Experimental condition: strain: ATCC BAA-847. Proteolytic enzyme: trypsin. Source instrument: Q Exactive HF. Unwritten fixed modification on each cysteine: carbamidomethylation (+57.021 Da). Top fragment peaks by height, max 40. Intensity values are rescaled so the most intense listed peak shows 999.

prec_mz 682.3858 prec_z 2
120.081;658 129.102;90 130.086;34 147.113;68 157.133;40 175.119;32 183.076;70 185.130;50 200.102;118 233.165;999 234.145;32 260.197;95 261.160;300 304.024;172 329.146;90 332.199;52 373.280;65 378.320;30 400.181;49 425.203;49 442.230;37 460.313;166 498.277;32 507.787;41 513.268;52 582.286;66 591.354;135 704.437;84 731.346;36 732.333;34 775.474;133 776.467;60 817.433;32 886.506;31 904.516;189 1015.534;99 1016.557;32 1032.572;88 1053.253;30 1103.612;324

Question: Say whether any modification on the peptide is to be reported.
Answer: No, there is none to report.

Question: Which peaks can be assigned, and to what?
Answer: 233.165 -> a(2), 120.081 -> Imm-F, 1103.612 -> y(10), 261.160 -> b(2), 904.516 -> y(8), 460.313 -> y(4), 591.354 -> y(5), 775.474 -> y(7), 200.102 -> internal-AQ, 260.197 -> y(2), 129.102 -> y(1)-H2O, 329.146 -> internal-AQE, 1032.572 -> y(9), 704.437 -> y(6), 147.113 -> y(1), 373.280 -> y(3), 332.199 -> b(3), 185.130 -> internal-IA, 400.181 -> internal-AQEA, 507.787 -> y(9)-H2O++, 157.133 -> internal-IA-CO, 442.230 -> internal-IAQE, 130.086 -> y(1)-NH3, 886.506 -> y(8)-H2O

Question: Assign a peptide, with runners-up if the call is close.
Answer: FIAQEALMSLLK
How sure: 0.99

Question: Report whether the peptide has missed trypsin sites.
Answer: No missed cleavages.

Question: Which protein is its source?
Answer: Bifunctional protein HldE (rfaE, A0ABN0BCK9), residues 332 to 343 (other genes whose proteins hold it: 1).